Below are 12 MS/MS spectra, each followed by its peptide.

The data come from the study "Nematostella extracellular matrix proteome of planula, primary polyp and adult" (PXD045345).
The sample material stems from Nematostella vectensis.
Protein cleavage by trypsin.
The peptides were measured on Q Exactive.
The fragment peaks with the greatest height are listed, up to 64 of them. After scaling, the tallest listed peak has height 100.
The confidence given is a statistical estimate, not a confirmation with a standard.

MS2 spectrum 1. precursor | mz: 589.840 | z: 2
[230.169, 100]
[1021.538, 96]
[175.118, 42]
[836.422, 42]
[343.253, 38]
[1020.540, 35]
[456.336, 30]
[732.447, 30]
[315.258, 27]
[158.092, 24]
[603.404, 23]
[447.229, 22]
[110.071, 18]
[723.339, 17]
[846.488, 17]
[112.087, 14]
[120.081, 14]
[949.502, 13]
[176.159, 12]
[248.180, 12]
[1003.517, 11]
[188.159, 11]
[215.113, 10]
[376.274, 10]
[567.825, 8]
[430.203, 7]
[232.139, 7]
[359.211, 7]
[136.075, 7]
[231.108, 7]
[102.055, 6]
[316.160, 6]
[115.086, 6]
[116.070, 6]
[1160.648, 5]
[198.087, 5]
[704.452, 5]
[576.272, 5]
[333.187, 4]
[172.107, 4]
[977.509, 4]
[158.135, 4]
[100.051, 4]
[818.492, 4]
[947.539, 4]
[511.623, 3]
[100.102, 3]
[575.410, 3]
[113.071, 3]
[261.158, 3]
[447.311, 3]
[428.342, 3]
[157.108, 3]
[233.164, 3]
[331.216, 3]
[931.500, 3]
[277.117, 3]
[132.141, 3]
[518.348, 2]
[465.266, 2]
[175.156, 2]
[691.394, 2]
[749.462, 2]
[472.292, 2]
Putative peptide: (tmt)-ILFENTGR (confidence 99%)
Molecular formula: C50[13C]4H88N13[15N]O15; Explained intensity: 62%; Backbone bonds with an ion: 7 of 7; From protein: MHD domain-containing protein (NEMVEDRAFT_v1g162648, A7RTW3)
Ion assignments:
ion	m/z
y(1)	175.118
y(2)	232.139
y(3)	333.187
y(4)	447.229
y(5)	576.272
y(6)	723.339
y(7)	836.422
b(1)	343.253
b(2)	456.336
b(3)	603.404
b(4)	732.447
b(5)	846.488
b(6)	947.539
y(1)-H2O	157.108
y(1)-NH3	158.092
y(2)-NH3	215.113
y(3)-NH3	316.160
y(4)-NH3	430.203
a(1)	315.258
a(2)	428.342
a(3)	575.410
a(4)	704.452
a(5)	818.492
int LF-CO	233.164
int LF	261.158
int FE	277.117
immonium E	102.055
immonium R-NH3	112.087
immonium F	120.081
whole tag	230.169

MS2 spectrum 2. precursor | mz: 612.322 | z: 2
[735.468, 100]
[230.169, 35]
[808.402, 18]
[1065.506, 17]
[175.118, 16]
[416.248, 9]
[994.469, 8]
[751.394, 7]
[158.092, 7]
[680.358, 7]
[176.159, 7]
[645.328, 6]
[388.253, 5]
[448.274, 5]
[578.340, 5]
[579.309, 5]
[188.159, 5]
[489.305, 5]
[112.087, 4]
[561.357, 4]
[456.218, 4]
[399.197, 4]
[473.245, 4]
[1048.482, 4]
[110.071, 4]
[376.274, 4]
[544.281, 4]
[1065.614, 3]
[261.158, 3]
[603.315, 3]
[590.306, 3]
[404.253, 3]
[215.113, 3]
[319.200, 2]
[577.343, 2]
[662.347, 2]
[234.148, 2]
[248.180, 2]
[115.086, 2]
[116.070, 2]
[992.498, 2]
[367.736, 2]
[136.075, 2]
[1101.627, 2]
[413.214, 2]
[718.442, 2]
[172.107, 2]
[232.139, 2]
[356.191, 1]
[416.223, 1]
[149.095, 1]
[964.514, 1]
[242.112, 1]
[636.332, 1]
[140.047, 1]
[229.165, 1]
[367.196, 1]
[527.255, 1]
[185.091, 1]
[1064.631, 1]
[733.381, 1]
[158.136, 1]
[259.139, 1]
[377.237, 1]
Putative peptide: (tmt)-WYTAGPSGR (confidence 99%)
Molecular formula: C53[13C]4H83N14[15N]O15; Explained intensity: 37%; Backbone bonds with an ion: 7 of 8; From protein: MACPF domain-containing protein (NEMVEDRAFT_v1g196264, A7RF42)
Ion assignments:
ion	m/z
y(1)	175.118
y(2)	232.139
y(4)	416.223
y(5)	473.245
y(6)	544.281
y(7)	645.328
b(1)	416.248
b(2)	579.309
b(3)	680.358
b(4)	751.394
b(7)	992.498
y(1)-NH3	158.092
y(2)-NH3	215.113
y(4)-NH3	399.197
y(5)-NH3	456.218
y(6)-NH3	527.255
b(3)-H2O	662.347
b(4)-H2O	733.381
a(1)	388.253
prec-H2O²⁺	603.315
int GPS	242.112
immonium R-NH3	112.087
immonium Y	136.075
whole tag	230.169

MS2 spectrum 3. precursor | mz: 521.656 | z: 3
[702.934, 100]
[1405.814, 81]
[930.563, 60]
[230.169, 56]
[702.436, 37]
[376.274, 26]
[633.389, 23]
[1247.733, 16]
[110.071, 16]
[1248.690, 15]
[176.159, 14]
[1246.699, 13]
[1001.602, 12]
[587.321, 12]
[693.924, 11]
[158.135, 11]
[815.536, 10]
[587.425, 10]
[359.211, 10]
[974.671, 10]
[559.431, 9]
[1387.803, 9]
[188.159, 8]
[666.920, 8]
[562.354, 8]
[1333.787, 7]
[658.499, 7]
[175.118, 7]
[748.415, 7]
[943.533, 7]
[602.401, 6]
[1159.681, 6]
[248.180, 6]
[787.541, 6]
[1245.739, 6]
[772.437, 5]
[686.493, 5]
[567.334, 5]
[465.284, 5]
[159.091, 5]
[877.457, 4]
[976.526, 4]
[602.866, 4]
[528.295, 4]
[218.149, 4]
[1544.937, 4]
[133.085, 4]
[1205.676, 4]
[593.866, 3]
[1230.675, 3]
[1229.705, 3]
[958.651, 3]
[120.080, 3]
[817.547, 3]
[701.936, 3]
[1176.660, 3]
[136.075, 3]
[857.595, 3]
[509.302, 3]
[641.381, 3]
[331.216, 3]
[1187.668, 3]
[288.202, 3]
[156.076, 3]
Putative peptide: (tmt)-K(tmt)VEDAWK(tmt) (confidence 99%)
Molecular formula: C64[13C]12H122N13[15N]3O18; Explained intensity: 35%; Backbone bonds with an ion: 6 of 6; From protein: AAA+ ATPase domain-containing protein (NEMVEDRAFT_v1g175144, A7SWW2)
Ion assignments:
ion	m/z
y(1)	376.274
y(2)	562.354
y(3)	633.389
y(4)	748.415
y(5)	877.457
y(6)	976.526
b(1)	587.425
b(2)	686.493
b(3)	815.536
b(4)	930.563
b(5)	1001.602
b(6)	1187.668
a(1)	559.431
a(2)	658.499
a(3)	787.541
a(6)	1159.681
immonium W	159.091
whole tag	230.169

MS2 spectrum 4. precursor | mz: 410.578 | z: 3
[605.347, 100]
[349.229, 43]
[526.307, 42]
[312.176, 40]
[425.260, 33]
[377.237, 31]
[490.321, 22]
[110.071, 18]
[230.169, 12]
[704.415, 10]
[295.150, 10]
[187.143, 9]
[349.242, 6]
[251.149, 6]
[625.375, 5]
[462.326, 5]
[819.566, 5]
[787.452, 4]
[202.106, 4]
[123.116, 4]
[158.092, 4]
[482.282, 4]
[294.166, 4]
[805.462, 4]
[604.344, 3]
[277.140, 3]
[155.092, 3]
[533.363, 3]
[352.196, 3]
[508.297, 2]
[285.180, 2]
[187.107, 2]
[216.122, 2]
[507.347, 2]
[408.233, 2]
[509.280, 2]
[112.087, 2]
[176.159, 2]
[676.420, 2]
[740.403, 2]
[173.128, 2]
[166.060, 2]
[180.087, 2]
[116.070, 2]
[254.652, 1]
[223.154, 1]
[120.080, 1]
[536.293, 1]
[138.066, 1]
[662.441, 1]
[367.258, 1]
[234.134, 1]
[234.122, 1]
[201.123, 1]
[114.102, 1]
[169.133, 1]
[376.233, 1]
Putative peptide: (tmt)-FLDVTLHR (confidence 99%)
Molecular formula: C54[13C]4H93N14[15N]O14; Explained intensity: 78%; Backbone bonds with an ion: 6 of 7
Ion assignments:
ion	m/z
y(2)	312.176
y(3)	425.260
y(4)	526.307
y(5)	625.375
y(6)	740.403
b(1)	377.237
b(2)	490.321
b(3)	605.347
b(4)	704.415
b(5)	805.462
y(1)-NH3	158.092
y(2)-H2O	294.166
y(2)-NH3	295.150
y(3)-NH3	408.233
y(4)-H2O	508.297
y(4)-NH3	509.280
y(4)-H2O²⁺	254.652
b(5)-H2O	787.452
a(1)	349.242
a(2)	462.326
a(4)	676.420
int VT-CO	173.128
int VT	201.123
int LH-CO	223.154
int LH	251.149
int TLH	352.196
immonium H	110.071
immonium R-NH3	112.087
immonium F	120.080
whole tag	230.169

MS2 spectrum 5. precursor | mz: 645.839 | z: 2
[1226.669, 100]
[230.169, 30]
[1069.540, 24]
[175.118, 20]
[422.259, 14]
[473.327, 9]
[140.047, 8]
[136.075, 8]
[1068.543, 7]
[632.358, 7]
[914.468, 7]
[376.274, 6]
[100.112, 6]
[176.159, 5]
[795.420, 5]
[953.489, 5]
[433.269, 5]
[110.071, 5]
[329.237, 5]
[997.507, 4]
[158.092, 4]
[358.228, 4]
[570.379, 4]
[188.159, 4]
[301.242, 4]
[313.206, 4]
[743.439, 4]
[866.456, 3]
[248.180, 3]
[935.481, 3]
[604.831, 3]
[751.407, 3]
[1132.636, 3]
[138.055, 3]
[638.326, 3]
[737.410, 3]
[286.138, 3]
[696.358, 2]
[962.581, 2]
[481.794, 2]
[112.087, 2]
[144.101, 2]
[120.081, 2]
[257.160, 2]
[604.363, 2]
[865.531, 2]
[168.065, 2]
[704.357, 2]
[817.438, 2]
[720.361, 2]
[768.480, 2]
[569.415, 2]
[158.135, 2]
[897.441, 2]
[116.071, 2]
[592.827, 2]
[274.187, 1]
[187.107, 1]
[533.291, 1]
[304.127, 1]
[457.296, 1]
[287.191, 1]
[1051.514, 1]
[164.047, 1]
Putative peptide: (tmt)-M(ox)YGVYASVR (confidence 90%)
Molecular formula: C55[13C]4H92N13[15N]O16S; Explained intensity: 27%; Backbone bonds with an ion: 5 of 8; From protein: Peptidase S1 domain-containing protein (NEMVEDRAFT_v1g85362, A7RKX5)
Ion assignments:
ion	m/z
y(1)	175.118
y(2)	274.187
y(7)	751.407
y(8)	914.468
b(4)	696.358
y(1)-NH3	158.092
y(2)-NH3	257.160
y(8)-NH3	897.441
b(3)-CH4SO	533.291
b(4)-CH4SO	632.358
b(5)-CH4SO	795.420
b(6)-CH4SO	866.456
b(7)-CH4SO	953.489
immonium R-NH3	112.087
immonium Y	136.075
whole tag	230.169

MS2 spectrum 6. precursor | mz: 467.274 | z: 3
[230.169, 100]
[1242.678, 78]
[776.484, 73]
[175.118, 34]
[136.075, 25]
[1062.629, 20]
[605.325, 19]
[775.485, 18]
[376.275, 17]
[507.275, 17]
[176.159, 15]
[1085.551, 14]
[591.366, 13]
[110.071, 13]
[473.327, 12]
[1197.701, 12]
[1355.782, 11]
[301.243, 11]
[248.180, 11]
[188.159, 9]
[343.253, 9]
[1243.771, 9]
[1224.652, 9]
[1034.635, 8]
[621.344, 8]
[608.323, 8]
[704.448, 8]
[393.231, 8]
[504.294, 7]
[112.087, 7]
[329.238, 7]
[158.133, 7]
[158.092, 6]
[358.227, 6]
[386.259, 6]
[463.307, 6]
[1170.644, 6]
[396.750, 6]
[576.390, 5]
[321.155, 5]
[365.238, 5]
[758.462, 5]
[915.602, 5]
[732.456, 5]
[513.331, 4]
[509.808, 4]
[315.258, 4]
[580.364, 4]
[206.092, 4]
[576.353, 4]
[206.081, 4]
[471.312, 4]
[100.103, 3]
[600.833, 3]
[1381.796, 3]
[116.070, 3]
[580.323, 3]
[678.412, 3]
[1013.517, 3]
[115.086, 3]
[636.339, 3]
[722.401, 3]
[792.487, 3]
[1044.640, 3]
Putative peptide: (tmt)-YNTPK(tmt)YR (confidence 95%)
Molecular formula: C59[13C]8H104N14[15N]2O16; Explained intensity: 35%; Backbone bonds with an ion: 5 of 6
Ion assignments:
ion	m/z
y(1)	175.118
y(4)	792.487
y(4)²⁺	396.750
y(6)²⁺	504.294
b(1)	393.231
b(2)	507.275
b(3)	608.323
b(5)	1062.629
y(1)-NH3	158.092
y(2)-NH3	321.155
y(3)-NH3	678.412
a(1)	365.238
a(3)	580.323
a(5)	1034.635
immonium R-NH3	112.087
immonium Y	136.075
whole tag	230.169

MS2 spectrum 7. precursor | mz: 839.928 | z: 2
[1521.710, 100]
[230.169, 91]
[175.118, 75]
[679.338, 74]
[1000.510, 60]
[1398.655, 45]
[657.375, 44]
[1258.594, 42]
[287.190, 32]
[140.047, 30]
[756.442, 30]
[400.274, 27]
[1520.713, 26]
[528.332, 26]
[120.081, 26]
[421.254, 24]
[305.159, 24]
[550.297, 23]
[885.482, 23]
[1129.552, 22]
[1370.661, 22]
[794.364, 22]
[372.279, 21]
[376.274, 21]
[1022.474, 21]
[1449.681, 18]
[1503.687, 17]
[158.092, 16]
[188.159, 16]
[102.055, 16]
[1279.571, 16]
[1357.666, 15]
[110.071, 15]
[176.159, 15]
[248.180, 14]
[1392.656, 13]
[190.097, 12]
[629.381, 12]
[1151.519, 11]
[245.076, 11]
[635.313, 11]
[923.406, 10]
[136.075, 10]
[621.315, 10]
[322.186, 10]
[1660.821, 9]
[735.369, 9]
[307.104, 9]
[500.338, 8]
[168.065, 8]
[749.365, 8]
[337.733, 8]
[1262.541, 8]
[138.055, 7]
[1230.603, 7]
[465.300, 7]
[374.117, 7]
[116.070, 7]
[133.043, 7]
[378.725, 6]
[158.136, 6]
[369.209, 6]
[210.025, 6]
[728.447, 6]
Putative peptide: (tmt)-GLQEVEDEEVFR (confidence 99%)
Molecular formula: C70[13C]4H116N17[15N]O26; Explained intensity: 64%; Backbone bonds with an ion: 11 of 11
Ion assignments:
ion	m/z
y(1)	175.118
y(2)	322.186
y(3)	421.254
y(4)	550.297
y(5)	679.338
y(6)	794.364
y(7)	923.406
y(8)	1022.474
y(9)	1151.519
y(10)	1279.571
y(11)	1392.656
b(1)	287.190
b(2)	400.274
b(3)	528.332
b(4)	657.375
b(5)	756.442
b(6)	885.482
b(7)	1000.510
b(8)	1129.552
b(9)	1258.594
b(10)	1357.666
y(1)-NH3	158.092
y(2)-NH3	305.159
y(10)-NH3	1262.541
a(2)	372.279
a(3)	500.338
a(4)	629.381
a(5)	728.447
a(9)	1230.603
int ED	245.076
int EDE	374.117
immonium E	102.055
immonium F	120.081
whole tag	230.169

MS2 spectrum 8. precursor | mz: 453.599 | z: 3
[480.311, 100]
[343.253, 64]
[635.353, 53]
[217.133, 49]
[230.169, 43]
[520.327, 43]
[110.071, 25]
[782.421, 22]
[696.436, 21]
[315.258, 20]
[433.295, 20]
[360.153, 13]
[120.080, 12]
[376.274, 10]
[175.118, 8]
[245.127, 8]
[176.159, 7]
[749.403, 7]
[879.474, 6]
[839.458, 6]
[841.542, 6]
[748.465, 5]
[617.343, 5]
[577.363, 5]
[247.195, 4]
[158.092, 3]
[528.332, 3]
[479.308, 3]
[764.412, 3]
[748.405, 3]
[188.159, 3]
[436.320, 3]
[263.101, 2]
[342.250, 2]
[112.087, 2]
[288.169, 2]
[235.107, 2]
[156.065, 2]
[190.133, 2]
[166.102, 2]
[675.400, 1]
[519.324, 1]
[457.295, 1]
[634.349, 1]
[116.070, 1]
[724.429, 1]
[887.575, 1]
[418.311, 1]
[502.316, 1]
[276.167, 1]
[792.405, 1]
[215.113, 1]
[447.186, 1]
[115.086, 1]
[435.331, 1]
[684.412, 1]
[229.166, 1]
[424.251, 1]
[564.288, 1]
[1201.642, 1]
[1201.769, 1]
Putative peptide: (tmt)-LHPFDSGK(tmt) (confidence 99%)
Molecular formula: C57[13C]8H101N13[15N]2O16; Explained intensity: 86%; Backbone bonds with an ion: 7 of 7; From protein: Histone deacetylase 11 (NEMVEDRAFT_v1g241031, A7RVS1)
Ion assignments:
ion	m/z
y(1)	376.274
y(2)	433.295
y(3)	520.327
y(4)	635.353
y(5)	782.421
y(6)	879.474
b(1)	343.253
b(2)	480.311
b(3)	577.363
b(4)	724.429
b(5)	839.458
y(3)-H2O	502.316
y(4)-H2O	617.343
y(5)-H2O	764.412
a(1)	315.258
a(4)	696.436
int PF-CO	217.133
int FD-CO	235.107
int PF	245.127
int FD	263.101
int PFD	360.153
int PFDS	447.186
immonium H	110.071
immonium F	120.080
whole tag	230.169

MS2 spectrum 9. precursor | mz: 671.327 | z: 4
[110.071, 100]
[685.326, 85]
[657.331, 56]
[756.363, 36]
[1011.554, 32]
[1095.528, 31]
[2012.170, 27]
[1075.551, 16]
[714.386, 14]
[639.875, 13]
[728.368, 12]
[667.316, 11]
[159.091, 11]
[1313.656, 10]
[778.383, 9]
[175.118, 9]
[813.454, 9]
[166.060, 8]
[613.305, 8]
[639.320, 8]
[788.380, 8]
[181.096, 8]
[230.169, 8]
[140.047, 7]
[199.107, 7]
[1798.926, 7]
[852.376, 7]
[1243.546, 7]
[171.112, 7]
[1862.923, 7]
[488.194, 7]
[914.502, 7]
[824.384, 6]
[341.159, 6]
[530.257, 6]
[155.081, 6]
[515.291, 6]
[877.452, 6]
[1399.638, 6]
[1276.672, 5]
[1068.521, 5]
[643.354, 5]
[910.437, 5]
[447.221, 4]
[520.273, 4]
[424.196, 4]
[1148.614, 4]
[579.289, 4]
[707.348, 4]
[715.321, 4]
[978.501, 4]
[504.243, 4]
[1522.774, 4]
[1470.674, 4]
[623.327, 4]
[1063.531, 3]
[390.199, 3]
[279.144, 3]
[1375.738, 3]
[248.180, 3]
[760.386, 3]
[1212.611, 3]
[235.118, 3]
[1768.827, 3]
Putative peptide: (tmt)-C(cam)GTHAPGWM(ox)VGAHPTVAQGM(ox)VTR (confidence 99%)
Molecular formula: C111[13C]4H181N34[15N]O33S3; Explained intensity: 76%; Backbone bonds with an ion: 15 of 22
Ion assignments:
ion	m/z
y(1)	175.118
y(5)	579.289
y(6)	707.348
y(7)	778.383
y(8)	877.452
y(9)	978.501
y(10)	1075.551
y(11)	1212.611
b(1)	390.199
b(2)	447.221
b(4)	685.326
b(5)	756.363
b(7)	910.437
b(9)	1243.546
b(11)	1399.638
b(12)	1470.674
y(5)-CH4SO	515.291
y(6)-CH4SO	643.354
y(7)-CH4SO	714.386
y(8)-CH4SO	813.454
y(9)-CH4SO	914.502
y(10)-CH4SO	1011.554
y(11)-CH4SO	1148.614
y(13)-CH4SO	1276.672
y(14)-CH4SO	1375.738
y(15)-CH4SO	1522.774
y(18)-CH4SO	1862.923
b(3)-H2O	530.257
b(4)-H2O	667.316
a(3)	520.273
a(4)	657.331
a(5)	728.368
int PG	155.081
int VA	171.112
int PT-H2O	181.096
int PT	199.107
int HP	235.118
int PGW	341.159
int PGWM(ox)	488.194
immonium H	110.071
immonium W	159.091
whole tag	230.169

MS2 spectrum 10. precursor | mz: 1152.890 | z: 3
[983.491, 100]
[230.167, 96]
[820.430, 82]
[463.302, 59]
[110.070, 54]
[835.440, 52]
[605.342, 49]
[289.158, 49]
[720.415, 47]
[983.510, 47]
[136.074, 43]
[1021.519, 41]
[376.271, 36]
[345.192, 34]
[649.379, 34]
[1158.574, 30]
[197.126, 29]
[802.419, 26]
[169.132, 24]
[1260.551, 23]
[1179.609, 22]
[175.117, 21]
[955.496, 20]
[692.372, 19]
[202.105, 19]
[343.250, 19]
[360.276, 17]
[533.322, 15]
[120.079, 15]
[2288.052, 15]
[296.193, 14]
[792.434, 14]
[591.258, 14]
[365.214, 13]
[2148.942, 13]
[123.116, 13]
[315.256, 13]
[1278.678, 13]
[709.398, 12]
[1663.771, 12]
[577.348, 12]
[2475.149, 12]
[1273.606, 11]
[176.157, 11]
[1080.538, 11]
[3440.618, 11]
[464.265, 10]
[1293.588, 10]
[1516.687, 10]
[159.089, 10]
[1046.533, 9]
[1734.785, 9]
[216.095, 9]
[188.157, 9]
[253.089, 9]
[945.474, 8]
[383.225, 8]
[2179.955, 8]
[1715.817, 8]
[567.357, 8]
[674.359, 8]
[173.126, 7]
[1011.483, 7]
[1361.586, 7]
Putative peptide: (tmt)-DFISQYPVVSIEDAFDQDHWDAWSK(tmt) (confidence 99%)
Molecular formula: C154[13C]8H228N34[15N]2O48; Explained intensity: 71%; Backbone bonds with an ion: 18 of 24; From protein: Enolase (NEMVEDRAFT_v1g229475, A7S5Z0)
Ion assignments:
ion	m/z
y(1)	376.271
y(2)	463.302
y(3)	649.379
y(4)	720.415
y(5)	835.440
y(6)	1021.519
y(7)	1158.574
y(8)	1273.606
y(10)	1516.687
y(12)	1734.785
b(1)	345.192
b(3)	605.342
b(4)	692.372
b(5)	820.430
b(6)	983.491
b(7)	1080.538
b(8)	1179.609
b(9)	1278.678
b(4)-H2O	674.359
b(5)-H2O	802.419
a(2)	464.265
a(3)	577.348
a(5)	792.434
a(6)	955.496
int PV-CO	169.132
int PV	197.126
int SQ	216.095
int DH	253.089
int PVV	296.193
int PVVS	383.225
immonium H	110.070
immonium F	120.079
immonium Y	136.074
immonium W	159.089
whole tag	230.167

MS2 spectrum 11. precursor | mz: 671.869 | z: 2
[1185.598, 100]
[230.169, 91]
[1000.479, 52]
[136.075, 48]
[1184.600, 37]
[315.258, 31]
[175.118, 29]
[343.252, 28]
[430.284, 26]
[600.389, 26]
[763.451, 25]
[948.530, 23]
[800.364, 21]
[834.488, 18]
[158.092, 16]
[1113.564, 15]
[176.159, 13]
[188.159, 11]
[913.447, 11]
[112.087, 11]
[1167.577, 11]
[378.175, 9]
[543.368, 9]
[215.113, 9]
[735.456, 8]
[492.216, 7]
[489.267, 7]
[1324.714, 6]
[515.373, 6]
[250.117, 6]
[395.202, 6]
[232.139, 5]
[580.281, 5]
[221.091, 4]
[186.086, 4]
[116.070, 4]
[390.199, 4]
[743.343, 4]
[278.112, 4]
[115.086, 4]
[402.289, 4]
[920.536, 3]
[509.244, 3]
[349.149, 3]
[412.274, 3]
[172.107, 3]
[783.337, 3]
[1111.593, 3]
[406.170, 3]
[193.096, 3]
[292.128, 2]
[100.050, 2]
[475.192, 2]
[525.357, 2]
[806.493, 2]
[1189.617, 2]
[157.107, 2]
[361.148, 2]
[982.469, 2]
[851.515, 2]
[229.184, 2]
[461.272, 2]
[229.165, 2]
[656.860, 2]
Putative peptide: (tmt)-ISIGYANYGR (confidence 99%)
Molecular formula: C58[13C]4H96N15[15N]O17; Explained intensity: 71%; Backbone bonds with an ion: 9 of 9; From protein: SUEL-type lectin domain-containing protein (NEMVEDRAFT_v1g124735, A7SND7)
Ion assignments:
ion	m/z
y(1)	175.118
y(2)	232.139
y(3)	395.202
y(4)	509.244
y(5)	580.281
y(6)	743.343
y(7)	800.364
y(8)	913.447
y(9)	1000.479
b(1)	343.252
b(2)	430.284
b(3)	543.368
b(4)	600.389
b(5)	763.451
b(6)	834.488
b(7)	948.530
b(8)	1111.593
y(1)-H2O	157.107
y(1)-NH3	158.092
y(2)-NH3	215.113
y(3)-NH3	378.175
y(4)-NH3	492.216
y(7)-NH3	783.337
y(9)-H2O	982.469
b(2)-H2O	412.274
b(3)-H2O	525.357
a(1)	315.258
a(2)	402.289
a(3)	515.373
a(5)	735.456
a(6)	806.493
a(7)	920.536
int AN	186.086
int GY-CO	193.096
int GY	221.091
int NY-CO	250.117
int NY	278.112
int GYA	292.128
int YAN	349.149
int GYAN	406.170
immonium R-NH3	112.087
immonium Y	136.075
whole tag	230.169

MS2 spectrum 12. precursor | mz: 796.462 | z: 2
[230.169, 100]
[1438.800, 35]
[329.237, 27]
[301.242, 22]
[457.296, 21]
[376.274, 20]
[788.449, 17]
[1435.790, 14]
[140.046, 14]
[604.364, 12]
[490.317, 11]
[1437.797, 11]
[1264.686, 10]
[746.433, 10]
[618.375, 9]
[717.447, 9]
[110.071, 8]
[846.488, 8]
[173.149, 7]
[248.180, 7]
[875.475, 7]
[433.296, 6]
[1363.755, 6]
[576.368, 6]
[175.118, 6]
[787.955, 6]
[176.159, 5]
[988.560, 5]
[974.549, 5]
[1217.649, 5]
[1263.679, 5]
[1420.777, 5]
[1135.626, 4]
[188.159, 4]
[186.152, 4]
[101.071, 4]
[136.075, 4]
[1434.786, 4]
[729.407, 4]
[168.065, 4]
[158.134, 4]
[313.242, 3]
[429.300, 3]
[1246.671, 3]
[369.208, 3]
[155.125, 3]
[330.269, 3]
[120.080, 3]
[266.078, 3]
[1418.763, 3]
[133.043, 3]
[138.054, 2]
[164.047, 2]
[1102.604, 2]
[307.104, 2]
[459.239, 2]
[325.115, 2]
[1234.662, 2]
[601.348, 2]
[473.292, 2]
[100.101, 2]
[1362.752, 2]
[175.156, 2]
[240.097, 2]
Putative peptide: (tmt)-VQFLEQQNK(tmt) (confidence 99%)
Molecular formula: C66[13C]8H120N16[15N]2O20; Explained intensity: 58%; Backbone bonds with an ion: 8 of 8
Ion assignments:
ion	m/z
y(1)	376.274
y(2)	490.317
y(3)	618.375
y(4)	746.433
y(5)	875.475
y(6)	988.560
y(7)	1135.626
y(8)	1263.679
b(1)	329.237
b(2)	457.296
b(3)	604.364
b(4)	717.447
b(5)	846.488
b(6)	974.549
b(7)	1102.604
y(2)-NH3	473.292
y(3)-NH3	601.348
y(4)-NH3	729.407
a(1)	301.242
a(2)	429.300
a(3)	576.368
prec-NH3²⁺	787.955
immonium Q	101.071
immonium F	120.080
whole tag	230.169